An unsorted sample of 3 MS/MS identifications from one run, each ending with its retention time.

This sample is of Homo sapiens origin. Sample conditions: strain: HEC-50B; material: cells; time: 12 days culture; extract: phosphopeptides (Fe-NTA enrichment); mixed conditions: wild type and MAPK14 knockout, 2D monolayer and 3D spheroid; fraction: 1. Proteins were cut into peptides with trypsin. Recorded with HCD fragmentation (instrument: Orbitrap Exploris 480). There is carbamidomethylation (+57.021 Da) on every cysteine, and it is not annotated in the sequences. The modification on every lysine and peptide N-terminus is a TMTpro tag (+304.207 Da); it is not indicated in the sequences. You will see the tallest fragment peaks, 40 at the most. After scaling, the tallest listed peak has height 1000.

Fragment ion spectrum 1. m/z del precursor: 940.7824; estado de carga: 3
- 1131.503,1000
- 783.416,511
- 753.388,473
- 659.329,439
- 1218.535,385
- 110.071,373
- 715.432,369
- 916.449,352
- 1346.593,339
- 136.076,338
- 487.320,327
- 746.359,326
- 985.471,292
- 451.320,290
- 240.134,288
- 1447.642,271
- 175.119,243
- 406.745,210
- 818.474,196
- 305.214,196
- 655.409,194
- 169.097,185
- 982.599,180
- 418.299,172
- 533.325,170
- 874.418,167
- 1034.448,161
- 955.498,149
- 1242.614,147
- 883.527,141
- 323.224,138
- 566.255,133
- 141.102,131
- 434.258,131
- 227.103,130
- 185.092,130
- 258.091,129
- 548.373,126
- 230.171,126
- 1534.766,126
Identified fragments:
- 175.119: y1 +R
- 659.329: y5
- 746.359: y6 +S
- 874.418: y7 +Q
- 1034.448: y8 +C
- 1131.503: y9 +P
- 566.255: y9++
- 1218.535: y10 +S
- 1346.593: y12 +GA
- 1447.642: y13 +T
- 418.299: b1 +L
- 753.388: b4 +S[Phospho]PA
- 916.449: b5 +Y
- 487.320: b2-H3PO4
- 655.409: b4-H3PO4
- 818.474: b5-H3PO4
- 985.471: b6-H2O
- 1242.614: b9-H2O
- 141.102: PA-CO internal
- 169.097: PA internal
- 185.092: SP internal
- 258.091: PC internal
- 136.076: immonium Y
- 305.214: whole tag
Candidate: LS[Phospho]PAYSLGSLTGASPCQSPCVQR - 99%
tR = 67.9 min

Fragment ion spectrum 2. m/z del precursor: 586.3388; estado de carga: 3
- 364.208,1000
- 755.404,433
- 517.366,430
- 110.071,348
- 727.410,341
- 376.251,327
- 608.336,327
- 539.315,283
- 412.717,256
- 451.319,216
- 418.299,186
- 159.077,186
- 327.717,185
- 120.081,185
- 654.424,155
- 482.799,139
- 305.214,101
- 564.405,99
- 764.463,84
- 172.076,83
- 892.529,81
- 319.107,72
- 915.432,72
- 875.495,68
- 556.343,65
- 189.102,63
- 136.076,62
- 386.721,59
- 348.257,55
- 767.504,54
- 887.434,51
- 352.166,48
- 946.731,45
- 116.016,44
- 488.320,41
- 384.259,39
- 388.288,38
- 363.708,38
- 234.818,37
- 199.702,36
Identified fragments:
- 451.319: y1 +K
- 564.405: y2 +L
- 418.299: b1 +L
- 517.366: b2 +V
- 654.424: b3 +H
- 327.717: b3++
- 767.504: b4 +I
- 384.259: b4++
- 764.463: y4-H3PO4
- 892.529: y5-H3PO4
- 482.799: b6-H3PO4++
- 110.071: immonium H
- 305.214: whole tag
Candidate: LVHIQS[Phospho]MLK - 99%
tR = 72.3 min

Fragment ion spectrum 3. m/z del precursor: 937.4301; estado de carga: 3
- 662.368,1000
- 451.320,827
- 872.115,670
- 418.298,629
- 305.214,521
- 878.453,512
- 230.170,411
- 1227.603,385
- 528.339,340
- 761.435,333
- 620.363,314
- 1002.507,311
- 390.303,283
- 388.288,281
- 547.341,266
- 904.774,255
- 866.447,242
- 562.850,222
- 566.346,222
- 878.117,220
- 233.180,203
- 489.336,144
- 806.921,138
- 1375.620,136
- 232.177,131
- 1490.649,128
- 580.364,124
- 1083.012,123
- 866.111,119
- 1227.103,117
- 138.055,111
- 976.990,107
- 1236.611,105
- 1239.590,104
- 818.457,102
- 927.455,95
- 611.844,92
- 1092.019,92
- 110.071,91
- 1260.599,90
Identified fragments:
- 451.320: y1 +K
- 566.346: y2 +D
- 528.339: y4++ +GK
- 611.844: y5++ +S[Phospho]
- 418.298: b1 +I
- 547.341: b2 +E
- 662.368: b3 +D
- 761.435: b4 +V
- 818.457: b5 +G
- 562.850: y5-H3PO4++
- 620.363: y6-H3PO4++
- 806.921: y9-H3PO4++
- 1002.507: b7-H3PO4
- 1260.599: b9-H3PO4
- 1375.620: b10-H3PO4
- 1490.649: b11-H3PO4
- 390.303: a1
- 904.774: prec-H3PO4+++
- 305.214: whole tag
Candidate: IEDVGS[Phospho]DEEDDS[Phospho]GKDK - 99%
tR = 47.7 min